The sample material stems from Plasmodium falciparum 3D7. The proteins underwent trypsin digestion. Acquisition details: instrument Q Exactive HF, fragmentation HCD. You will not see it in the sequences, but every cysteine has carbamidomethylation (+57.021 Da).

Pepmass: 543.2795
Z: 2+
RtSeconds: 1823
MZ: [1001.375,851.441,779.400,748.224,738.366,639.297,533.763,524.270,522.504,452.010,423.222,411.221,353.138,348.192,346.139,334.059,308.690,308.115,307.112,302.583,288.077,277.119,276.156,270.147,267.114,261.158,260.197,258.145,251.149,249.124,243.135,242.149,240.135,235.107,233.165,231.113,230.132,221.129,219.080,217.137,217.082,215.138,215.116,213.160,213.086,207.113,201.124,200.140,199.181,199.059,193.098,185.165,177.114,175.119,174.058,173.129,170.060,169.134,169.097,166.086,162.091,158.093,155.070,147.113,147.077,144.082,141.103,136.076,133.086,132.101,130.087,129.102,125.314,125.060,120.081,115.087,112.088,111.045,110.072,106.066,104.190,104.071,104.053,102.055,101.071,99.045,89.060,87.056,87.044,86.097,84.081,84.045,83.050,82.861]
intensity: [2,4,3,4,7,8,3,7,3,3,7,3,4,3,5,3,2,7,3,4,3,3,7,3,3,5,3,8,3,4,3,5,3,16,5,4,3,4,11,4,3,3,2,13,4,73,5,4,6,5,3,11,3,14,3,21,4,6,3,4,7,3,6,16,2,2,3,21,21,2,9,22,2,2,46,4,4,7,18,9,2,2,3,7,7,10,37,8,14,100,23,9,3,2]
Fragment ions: 147.113 = y1 +K | 276.156 = y2 +E | 423.222 = y3 +F | 524.270 = y4 +T | 639.297 = y5 +D | 738.366 = y6 +V | 851.441 = y7 +L | 235.107 = b2 +SF | 348.192 = b3 +L | 129.102 = y1-H2O | 130.087 = y1-NH3 | 258.145 = y2-H2O | 207.113 = a2 | 84.045 = imm. E-H2O | 84.081 = imm. K-NH3 | 86.097 = imm. L/I | 102.055 = imm. E | 120.081 = imm. F
Hits:
- SFLVDTFEK | 95%
Mods: none
Mass error: +0.3 ppm
Matched intensity: 46%
Bond coverage: 7 of 8
Protein match: Histone H2B (PF3D7_1105100, Q8IIV1)
Species: Plasmodium falciparum
Specificity: one end was not made by the enzyme
Residues the ladder does not order: S1-F2